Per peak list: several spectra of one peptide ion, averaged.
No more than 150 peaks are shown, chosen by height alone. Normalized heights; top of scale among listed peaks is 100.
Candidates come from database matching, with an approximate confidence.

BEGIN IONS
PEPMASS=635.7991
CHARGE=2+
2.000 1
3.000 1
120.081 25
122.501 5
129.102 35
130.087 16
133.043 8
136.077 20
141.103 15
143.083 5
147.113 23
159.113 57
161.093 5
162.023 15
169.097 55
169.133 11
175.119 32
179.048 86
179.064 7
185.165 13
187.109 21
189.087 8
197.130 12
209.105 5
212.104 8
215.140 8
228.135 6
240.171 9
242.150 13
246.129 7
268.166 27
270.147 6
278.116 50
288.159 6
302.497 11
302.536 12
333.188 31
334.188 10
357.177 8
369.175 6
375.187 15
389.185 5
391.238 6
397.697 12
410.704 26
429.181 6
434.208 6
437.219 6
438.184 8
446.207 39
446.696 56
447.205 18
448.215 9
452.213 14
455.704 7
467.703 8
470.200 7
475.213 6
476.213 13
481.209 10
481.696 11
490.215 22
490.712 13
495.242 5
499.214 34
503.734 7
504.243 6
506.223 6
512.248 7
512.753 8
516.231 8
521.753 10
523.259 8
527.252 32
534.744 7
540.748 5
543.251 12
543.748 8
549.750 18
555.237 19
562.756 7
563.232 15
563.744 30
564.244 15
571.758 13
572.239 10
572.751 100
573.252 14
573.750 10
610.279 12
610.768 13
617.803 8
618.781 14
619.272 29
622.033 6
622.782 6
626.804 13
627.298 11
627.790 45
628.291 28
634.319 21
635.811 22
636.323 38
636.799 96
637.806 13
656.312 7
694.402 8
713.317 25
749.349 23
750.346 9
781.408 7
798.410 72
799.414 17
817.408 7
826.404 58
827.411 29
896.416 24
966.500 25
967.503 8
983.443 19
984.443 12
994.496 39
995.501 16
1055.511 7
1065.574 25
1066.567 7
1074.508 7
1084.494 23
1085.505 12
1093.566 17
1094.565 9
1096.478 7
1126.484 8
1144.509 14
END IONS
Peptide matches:
1) SVTSFDSVDGTR	99%
PTMs: none | Chemical formula: C52H83N15O22 | Intensity explained: 20% | Stretches of unproven order: S1-V2, D6-V8, G10-T11
Fragment ions:
- a2, 159.113
- b2-H2O, 169.097
- y1, 175.119
- y3, 333.188
- b6-H2O, 619.272
- Imm-F, 120.081
- y8, 896.416
- y10, 1084.494
- y7, 749.349
- b2, 187.109
- y9, 983.443
- b4, 375.187
- prec-H2O++, 626.804
- y10 isotope, 1085.505
- y9 isotope, 984.443
- prec-H2O++ isotope, 627.298
- y3 isotope, 334.188
- y4, 448.215
- y7 isotope, 750.346
- b4-H2O, 357.177
- b11, 1096.478
- b3-H2O, 270.147
- b5-H2O, 504.243
- b3, 288.159

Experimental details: Material from Escherichia coli was analysed. How were the ions fragmented? By HCD.